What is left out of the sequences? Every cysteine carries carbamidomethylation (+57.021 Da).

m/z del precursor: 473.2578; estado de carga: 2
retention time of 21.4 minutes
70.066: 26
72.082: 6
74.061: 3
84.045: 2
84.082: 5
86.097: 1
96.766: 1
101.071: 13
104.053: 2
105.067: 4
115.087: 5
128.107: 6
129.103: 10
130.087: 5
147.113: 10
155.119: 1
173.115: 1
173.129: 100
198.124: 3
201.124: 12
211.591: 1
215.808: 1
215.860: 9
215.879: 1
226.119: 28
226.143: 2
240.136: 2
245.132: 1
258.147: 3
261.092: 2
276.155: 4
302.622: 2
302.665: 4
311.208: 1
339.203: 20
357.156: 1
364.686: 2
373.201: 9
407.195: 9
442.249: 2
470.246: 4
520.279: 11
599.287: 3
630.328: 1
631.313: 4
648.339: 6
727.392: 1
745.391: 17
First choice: TVPQIMEK
Est. probability: 99%
Lower-ranked matches: -
Modifications: none
Formula: C41H72N10O13S
Precursor mass error: +1.0 ppm
Bond coverage: 6 of 7
Source protein: Phosphoglycerate kinase (EmuJ_001043100, A0A068YDR2)
Organism: Echinococcus multilocularis
Residues the ladder does not order: T1-V2
Peak assignments:
m/z 70.066: imm P
m/z 72.082: imm V
m/z 74.061: a1
m/z 84.045: imm E-18
m/z 84.082: imm K-17
m/z 86.097: imm L/I
m/z 101.071: imm Q
m/z 104.053: imm M
m/z 129.103: y1-18
m/z 130.087: y1-17
m/z 147.113: y1
m/z 173.129: a2
m/z 198.124: internal PQ-28
m/z 201.124: b2
m/z 226.119: internal PQ
m/z 245.132: internal IM
m/z 258.147: y2-18
m/z 261.092: internal ME
m/z 276.155: y2
m/z 339.203: internal PQI
m/z 364.686: y6-17(2+)
m/z 373.201: y6(2+)
m/z 407.195: y3
m/z 470.246: internal PQIM
m/z 520.279: y4
m/z 599.287: internal PQIME
m/z 630.328: y5-18
m/z 631.313: y5-17
m/z 648.339: y5
m/z 745.391: y6

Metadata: The specimen is from Echinococcus multilocularis. Sample conditions: material: metacestode vesicle tissue; method: nanoLC C18, Q Exactive, data-dependent label-free. The protease used was trypsin. The data were collected using HCD fragmentation.